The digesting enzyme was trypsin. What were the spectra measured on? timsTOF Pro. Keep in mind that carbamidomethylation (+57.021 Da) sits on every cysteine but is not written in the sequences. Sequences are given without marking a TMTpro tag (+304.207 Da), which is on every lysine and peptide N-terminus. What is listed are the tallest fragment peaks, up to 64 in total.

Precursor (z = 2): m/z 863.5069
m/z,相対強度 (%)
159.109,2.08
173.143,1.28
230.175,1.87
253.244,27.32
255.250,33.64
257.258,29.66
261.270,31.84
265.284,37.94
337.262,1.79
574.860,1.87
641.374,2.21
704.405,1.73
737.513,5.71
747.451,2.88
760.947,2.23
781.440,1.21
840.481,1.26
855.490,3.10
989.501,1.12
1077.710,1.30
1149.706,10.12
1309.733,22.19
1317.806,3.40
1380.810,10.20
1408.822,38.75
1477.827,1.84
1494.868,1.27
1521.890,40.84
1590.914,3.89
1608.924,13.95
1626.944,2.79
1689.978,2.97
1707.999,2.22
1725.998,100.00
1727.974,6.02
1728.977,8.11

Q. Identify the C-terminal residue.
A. Valine, symbol V.

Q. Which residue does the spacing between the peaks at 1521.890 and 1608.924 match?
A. Between the peaks lies a gap of 87.034, matching serine (S), for which the residue mass is 87.032.

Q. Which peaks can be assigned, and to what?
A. y9 989.501, b1 737.513, b5 1149.706, b6 1309.733, b7 1408.822, b8 1521.890, b9 1608.924, b9-H2O 1590.914, a7 1380.810, prec 1725.998

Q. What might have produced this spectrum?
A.
- KPVTDCVISV (99%)

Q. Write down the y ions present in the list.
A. y9.